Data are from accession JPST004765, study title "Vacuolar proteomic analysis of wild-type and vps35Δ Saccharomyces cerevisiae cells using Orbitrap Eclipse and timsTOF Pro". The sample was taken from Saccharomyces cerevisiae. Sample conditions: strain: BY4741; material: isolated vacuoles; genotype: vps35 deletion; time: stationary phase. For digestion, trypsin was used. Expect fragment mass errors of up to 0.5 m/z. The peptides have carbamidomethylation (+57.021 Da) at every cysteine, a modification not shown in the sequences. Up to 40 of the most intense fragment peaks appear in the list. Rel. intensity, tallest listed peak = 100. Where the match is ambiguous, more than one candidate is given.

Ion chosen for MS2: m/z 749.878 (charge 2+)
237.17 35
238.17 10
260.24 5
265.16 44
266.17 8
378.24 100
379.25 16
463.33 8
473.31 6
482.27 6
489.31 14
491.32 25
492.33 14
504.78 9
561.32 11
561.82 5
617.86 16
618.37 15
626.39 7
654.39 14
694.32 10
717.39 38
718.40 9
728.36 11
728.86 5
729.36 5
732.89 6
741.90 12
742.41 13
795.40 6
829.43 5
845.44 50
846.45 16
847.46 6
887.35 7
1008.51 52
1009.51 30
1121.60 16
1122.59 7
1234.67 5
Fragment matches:
237.17 a2
260.24 y2
265.16 b2
378.24 b3
379.25 b3+i
463.33 a4
473.31 b4-H2O
489.31 y4
491.32 b4
504.78 y8(2+)
561.32 y9(2+)
617.86 y10(2+)
626.39 a5
654.39 b5
717.39 y6
718.40 y6+i
845.44 y7
846.45 y7+i
1008.51 y8
1009.51 y8+i
1121.60 y9
1122.59 y9+i
1234.67 y10
Likeliest peptide: TYLIYQNNDNLK
ID confidence: 99%
Elemental formula: C67H103N17O22; Theoretical neutral mass: 1497.7464 Da; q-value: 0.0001; Protein's organism: Saccharomyces cerevisiae; Measured neutral mass: 1497.741 Da; Order not fixed by the main ion series: T1-Y2, D9-N10, L11-K12